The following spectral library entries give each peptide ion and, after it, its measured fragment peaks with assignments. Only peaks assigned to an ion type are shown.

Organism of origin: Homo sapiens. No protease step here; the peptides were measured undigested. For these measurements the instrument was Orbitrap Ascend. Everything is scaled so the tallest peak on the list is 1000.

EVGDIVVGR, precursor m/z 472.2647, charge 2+
#1 175.119; 42 y(1)+
#2 201.124; 391 a(2)+
#3 211.108; 107 b(2)-H2O+
#4 215.114; 20 y(2)-NH3+
#5 229.118; 42 b(2)+
#6 232.141; 174 y(2)+
#7 286.140; 29 b(3)+
#8 314.184; 22 y(3)-NH3+
#9 331.209; 353 y(3)+
#10 383.157; 283 b(4)-H2O+
#11 385.208; 21 internal VGDI
#12 430.277; 540 y(4)+
#13 496.241; 62 b(5)-H2O+
#14 543.362; 333 y(5)+
#15 658.387; 105 y(6)+
#16 697.403; 19 y(7)-H2O+
#17 715.410; 1000 y(7)+
Probability correct: 99%

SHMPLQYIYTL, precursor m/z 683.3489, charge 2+
#1 110.072; 118 immonium H
#2 132.102; 104 y(1)+
#3 136.076; 1000 immonium Y
#4 225.099; 238 b(2)+
#5 233.150; 333 y(2)+
#6 356.139; 262 b(3)+
#7 378.204; 230 y(3)-H2O+
#8 396.211; 110 y(3)+
#9 429.201; 213 b(7)++
#10 566.274; 106 b(5)+
#11 694.335; 292 b(6)+
#12 857.397; 805 b(7)+
#13 970.477; 872 b(8)+
#14 1133.541; 367 b(9)+
Probability correct: 99%

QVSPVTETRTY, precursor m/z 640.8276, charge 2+
#1 136.076; 35 immonium Y
#2 157.098; 38 internal SP-CO
#3 185.093; 27 internal SP
#4 200.140; 227 a(2)+
#5 210.124; 67 b(2)-H2O+
#6 211.108; 58 b(2)-NH3+
#7 228.135; 74 b(2)+
#8 284.161; 30 internal VSP
#9 297.156; 95 b(3)-H2O+
#10 298.140; 27 b(3)-NH3+
#11 315.167; 58 b(3)+
#12 540.279; 151 y(4)+
#13 669.322; 122 y(5)+
#14 770.369; 517 y(6)+
#15 869.434; 99 y(7)+
#16 966.490; 910 y(8)+
#17 1053.521; 1000 y(9)+
Probability correct: 99%